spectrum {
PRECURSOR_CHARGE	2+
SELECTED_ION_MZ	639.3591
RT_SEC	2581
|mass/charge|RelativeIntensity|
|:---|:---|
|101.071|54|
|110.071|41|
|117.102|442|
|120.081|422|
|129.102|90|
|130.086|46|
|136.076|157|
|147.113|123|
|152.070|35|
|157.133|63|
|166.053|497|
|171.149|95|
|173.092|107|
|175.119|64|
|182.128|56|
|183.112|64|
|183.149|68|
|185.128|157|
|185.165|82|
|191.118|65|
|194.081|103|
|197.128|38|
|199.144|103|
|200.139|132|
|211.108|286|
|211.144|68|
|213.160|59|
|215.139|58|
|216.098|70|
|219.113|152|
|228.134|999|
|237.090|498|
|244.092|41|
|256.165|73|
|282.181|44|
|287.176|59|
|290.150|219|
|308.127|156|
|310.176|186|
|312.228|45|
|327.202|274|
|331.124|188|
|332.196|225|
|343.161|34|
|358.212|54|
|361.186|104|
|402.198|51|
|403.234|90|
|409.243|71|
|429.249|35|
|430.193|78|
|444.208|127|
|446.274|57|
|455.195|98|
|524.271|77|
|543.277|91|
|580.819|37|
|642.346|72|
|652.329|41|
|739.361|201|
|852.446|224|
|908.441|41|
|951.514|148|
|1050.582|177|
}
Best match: VQVVLSQDVYK (99%)
Modified residues: none | Molecular formula: C58H96N14O18 | Monoisotopic mass: 1276.7027 Da | Mass error: +0.7 ppm | Matched intensity: 44% | Bonds covered: 9 of 10 | Protein match: Large ribosomal subunit protein bL9 (rplI, Q31K30) | Location: 5-15 | Taxon: Synechococcus elongatus | Neutral mass: 1276.704 Da
Fragment matches: immonium Q 101.071 | y1-H2O 129.102 | y1-NH3 130.086 | immonium Y 136.076 | y1 147.113 | a2 200.139 | b2-NH3 211.108 | b2 228.134 | y2 310.176 | int(VVL) 312.228 | b3 327.202 | int(SQD) 331.124 | int(QDV) 343.161 | y3 409.243 | int(SQDV) 430.193 | int(LSQD) 444.208 | y4 524.271 | y10-H2O²⁺ 580.819 | y5 652.329 | y6 739.361 | y7 852.446 | y8 951.514 | y9 1050.582

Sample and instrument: Sample: Synechococcus elongatus PCC 7942 = FACHB-805. Recorded for this sample: strain: PCC 7942; material: isolated thylakoid membranes; genotype: wild type; medium: BG11; treatment: growth light (40 µmol photons m-2 s-1); time: 14 days. Digestion enzyme: trypsin. Which instrument? Q Exactive.